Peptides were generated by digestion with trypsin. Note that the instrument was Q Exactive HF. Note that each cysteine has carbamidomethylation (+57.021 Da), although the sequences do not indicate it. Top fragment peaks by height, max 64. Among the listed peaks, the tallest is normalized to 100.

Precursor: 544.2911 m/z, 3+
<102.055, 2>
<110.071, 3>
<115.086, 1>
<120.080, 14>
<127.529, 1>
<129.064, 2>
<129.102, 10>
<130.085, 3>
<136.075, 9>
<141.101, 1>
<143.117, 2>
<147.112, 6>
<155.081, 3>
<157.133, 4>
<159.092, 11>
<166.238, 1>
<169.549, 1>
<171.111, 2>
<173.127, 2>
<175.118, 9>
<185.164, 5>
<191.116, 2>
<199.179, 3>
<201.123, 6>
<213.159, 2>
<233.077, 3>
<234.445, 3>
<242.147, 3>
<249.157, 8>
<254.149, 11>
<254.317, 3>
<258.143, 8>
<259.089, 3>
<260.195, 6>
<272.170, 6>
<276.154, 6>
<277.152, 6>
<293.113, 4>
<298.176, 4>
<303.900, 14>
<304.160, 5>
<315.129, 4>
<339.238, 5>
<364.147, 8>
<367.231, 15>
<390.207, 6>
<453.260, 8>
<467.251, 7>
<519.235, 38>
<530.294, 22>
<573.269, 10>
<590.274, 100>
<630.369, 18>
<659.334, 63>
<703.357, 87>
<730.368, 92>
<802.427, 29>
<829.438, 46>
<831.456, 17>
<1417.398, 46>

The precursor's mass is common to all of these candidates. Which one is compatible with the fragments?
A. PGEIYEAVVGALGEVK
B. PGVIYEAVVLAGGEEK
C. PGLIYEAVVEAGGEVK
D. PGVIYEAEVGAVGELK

PGVIYEAVVLAGGEEK, listed as B. Matched b and y ion counts: 2 for A, 13 for B, 2 for C and 8 for D.

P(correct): 0.99
What each peak is:
* 590.274 = y6
* 730.368 = b7
* 703.357 = y7
* 659.334 = b6
* 829.438 = b8
* 519.235 = y5
* 802.427 = y8
* 530.294 = b5
* 367.231 = b4
* 254.149 = b3
* 129.102 = y1-H2O
* 136.075 = Imm-Y
* 249.157 = int(IY-CO)
* 364.147 = int(YEA)
* 258.143 = y2-H2O
* 147.112 = y1
* 276.154 = y2
* 277.152 = int(IY)
* 185.164 = int(VI-CO)
* 339.238 = a4
* 293.113 = int(YE)
* 315.129 = int(AGGE)
* 130.085 = y1-NH3
* 242.147 = int(LAG)
* 155.081 = b2
* 259.089 = int(EE)
* 143.117 = int(AV-CO)
* 171.111 = int(AV)
* 102.055 = Imm-E
* 213.159 = int(VI)
* 129.064 = int(AG)